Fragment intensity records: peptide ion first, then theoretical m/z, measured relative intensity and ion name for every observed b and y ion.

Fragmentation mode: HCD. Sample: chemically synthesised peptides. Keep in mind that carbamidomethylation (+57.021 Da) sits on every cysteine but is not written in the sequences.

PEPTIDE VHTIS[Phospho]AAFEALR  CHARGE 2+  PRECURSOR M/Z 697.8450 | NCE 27
175.12 <280> = y1
237.13 <1000> = b2
288.20 <120> = y2
338.18 <290> = b3
359.24 <90> = y3
451.27 <80> = b4
488.28 <60> = y4
635.35 <160> = y5
648.31 <630> = y11(2+)
706.39 <140> = y6
777.43 <180> = y7
944.42 <220> = y8
1057.51 <70> = y9
1158.56 <420> = y10

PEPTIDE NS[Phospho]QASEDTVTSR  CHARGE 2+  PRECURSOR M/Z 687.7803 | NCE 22
175.12 <90> = y1
262.15 <220> = y2
282.05 <150> = b2
363.20 <620> = y3
410.11 <160> = b3
462.27 <180> = y4
481.14 <440> = b4
547.26 <130> = y10(2+)
563.31 <190> = y5
568.18 <90> = b5
678.34 <390> = y6
697.22 <90> = b6
807.38 <370> = y7
812.25 <70> = b7
894.42 <1000> = y8
965.45 <680> = y9
1012.36 <120> = b9
1093.51 <110> = y10

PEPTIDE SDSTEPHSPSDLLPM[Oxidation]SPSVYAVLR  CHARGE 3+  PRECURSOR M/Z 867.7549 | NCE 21
452.77 <20> = y8(2+)
570.73 <20> = b11(2+)
618.33 <1000> = y11(2+)
621.37 <10> = y5
627.27 <110> = b12(2+)
674.87 <30> = y12(2+)
683.81 <140> = b13(2+)
732.34 <10> = b14(2+)
805.85 <20> = b15(2+)
841.33 <20> = b8
849.37 <30> = b16(2+)
904.53 <70> = y8
991.56 <50> = y9
1041.54 <20> = y19(2+)
1138.59 <20> = y10
1140.44 <10> = b11
1235.65 <210> = y11
1253.53 <60> = b12
1366.61 <300> = b13

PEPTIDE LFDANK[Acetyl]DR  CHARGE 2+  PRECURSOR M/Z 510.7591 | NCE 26
175.12 <30> = y1
261.16 <180> = b2
290.15 <40> = y2
376.19 <100> = b3
380.68 <20> = y6(2+)
447.22 <10> = b4
454.22 <80> = y7(2+)
460.25 <50> = y3
574.29 <140> = y4
645.33 <200> = y5
760.36 <1000> = y6
907.43 <190> = y7

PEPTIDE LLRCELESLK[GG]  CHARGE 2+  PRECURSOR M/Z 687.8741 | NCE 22
227.18 <40> = b2
261.16 <980> = y1
374.24 <190> = y2
383.28 <60> = b3
461.27 <320> = y3
501.26 <70> = b8(2+)
574.79 <60> = y8(2+)
590.31 <150> = y4
672.35 <90> = b5
785.43 <180> = b6
914.48 <470> = b7
992.47 <40> = y7
1001.51 <310> = b8
1114.59 <1000> = b9

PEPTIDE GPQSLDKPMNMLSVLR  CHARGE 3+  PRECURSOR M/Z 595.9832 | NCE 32
155.08 <410> = b2
175.12 <200> = y1
283.14 <120> = b3
288.20 <70> = y2
370.17 <70> = b4
387.27 <90> = y3
412.22 <10> = b8(2+)
474.30 <700> = y4
483.26 <30> = b5
530.79 <200> = y9(2+)
534.76 <20> = b10(2+)
587.39 <500> = y5
594.83 <220> = y10(2+)
598.28 <30> = b6
600.28 <30> = b11(2+)
652.35 <160> = y11(2+)
708.89 <150> = y12(2+)
718.43 <210> = y6
726.38 <40> = b7
752.40 <550> = y13(2+)
816.43 <160> = y14(2+)
832.47 <230> = y7
954.47 <30> = b9
963.51 <120> = y8
1060.56 <1000> = y9
1068.51 <50> = b10
1188.66 <40> = y10
1199.55 <20> = b11
1303.69 <30> = y11

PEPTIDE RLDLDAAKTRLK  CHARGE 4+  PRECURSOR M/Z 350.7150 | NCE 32
147.11 <50> = y1
259.18 <10> = y4(2+)
260.20 <30> = y2
263.18 <30> = y7(3+)
270.19 <160> = b2
323.22 <70> = y5(2+)
358.74 <140> = y6(2+)
385.22 <1000> = b3
394.26 <110> = y7(2+)
416.30 <50> = y3
451.77 <70> = y8(2+)
498.30 <130> = b4
517.35 <490> = y4
613.33 <140> = b5
645.44 <240> = y5
684.37 <10> = b6
716.48 <130> = y6
787.51 <20> = y7

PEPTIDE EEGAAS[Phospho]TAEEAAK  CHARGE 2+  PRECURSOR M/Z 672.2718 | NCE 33
147.11 <460> = y1
218.15 <460> = y2
259.09 <400> = b2
289.19 <620> = y3
316.11 <410> = b3
387.15 <140> = b4
418.23 <610> = y4
547.27 <550> = y5
618.31 <1000> = y6
719.36 <490> = y7
886.36 <610> = y8
957.39 <260> = y9
1028.43 <150> = y10
1085.45 <320> = y11

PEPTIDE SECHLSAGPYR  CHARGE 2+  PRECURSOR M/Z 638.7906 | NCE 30
175.12 <160> = y1
217.08 <60> = b2
338.18 <10> = y2
377.11 <80> = b3
435.24 <20> = y3
450.74 <320> = y8(2+)
492.26 <230> = y4
514.17 <280> = b4
530.75 <410> = y9(2+)
563.29 <200> = y5
595.27 <30> = y10(2+)
627.26 <230> = b5
650.33 <1000> = y6
714.29 <80> = b6
763.41 <610> = y7
785.32 <50> = b7
842.35 <50> = b8
900.47 <230> = y8
1060.50 <100> = y9
1102.46 <20> = b10

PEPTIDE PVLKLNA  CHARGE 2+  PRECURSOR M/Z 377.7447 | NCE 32
197.13 <650> = b2
204.10 <180> = y2
310.21 <270> = b3
317.18 <280> = y3
438.31 <100> = b4
445.28 <540> = y4
551.39 <170> = b5
558.36 <1000> = y5
657.43 <570> = y6

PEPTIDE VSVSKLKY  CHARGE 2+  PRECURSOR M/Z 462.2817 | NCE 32
182.08 <920> = y1
187.11 <700> = b2
310.18 <790> = y2
319.70 <60> = y5(2+)
369.23 <210> = y6(2+)
412.75 <300> = y7(2+)
423.26 <240> = y3
551.36 <200> = y4
614.39 <110> = b6
638.39 <930> = y5
737.46 <490> = y6
824.49 <1000> = y7

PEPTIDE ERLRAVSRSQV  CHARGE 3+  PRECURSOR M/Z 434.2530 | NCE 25
118.09 <250> = y1
278.17 <1000> = b4(2+)
508.30 <750> = y9(2+)
528.31 <750> = b9(2+)
576.31 <750> = y5
746.42 <250> = y7

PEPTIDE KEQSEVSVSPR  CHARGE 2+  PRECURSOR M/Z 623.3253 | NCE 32
258.14 <167> = b2
272.17 <167> = y2
359.20 <333> = y3
386.20 <167> = b3
458.27 <83> = y4
545.30 <583> = y5
602.28 <83> = b5
644.37 <500> = y6
701.35 <83> = b6
773.42 <333> = y7
860.45 <833> = y8
988.51 <1000> = y9
1117.55 <1000> = y10